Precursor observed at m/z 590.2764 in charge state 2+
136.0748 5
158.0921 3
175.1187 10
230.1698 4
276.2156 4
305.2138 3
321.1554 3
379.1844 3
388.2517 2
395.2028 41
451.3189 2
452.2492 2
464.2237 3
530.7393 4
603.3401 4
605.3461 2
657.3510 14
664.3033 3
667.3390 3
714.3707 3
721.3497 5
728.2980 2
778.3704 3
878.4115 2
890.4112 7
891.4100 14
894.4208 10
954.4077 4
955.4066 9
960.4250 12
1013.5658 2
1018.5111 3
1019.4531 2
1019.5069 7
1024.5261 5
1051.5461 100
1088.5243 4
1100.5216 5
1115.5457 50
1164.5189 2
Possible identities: {"[+304.2071]-M[+15.9949]AM[+15.9949]DGYR": "95%"}
Formula: C42[13C]7H79N11[15N]2O16S2
Calculated monoisotopic mass: 1178.5385 Da
Mass error: -0.2 ppm
Observed mass: 1178.538 Da
Residues whose order the peaks leave open: A2-D4, G5-Y6
Fragment annotation:
ion	m/z
Y immonium	136.0748
y1-NH3	158.0921
y1	175.1187
cleaved tag	305.2138
y2-NH3	321.1554
y3	395.2028
b1	452.2492
y6-CH4SO	664.3033
b4-CH4SO	721.3497
y6	728.2980
b5-CH4SO	778.3704

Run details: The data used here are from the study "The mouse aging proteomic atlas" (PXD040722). Taxon: Mus musculus. Peptides were generated by digestion with trypsin. MS instrument: Orbitrap Fusion Lumos.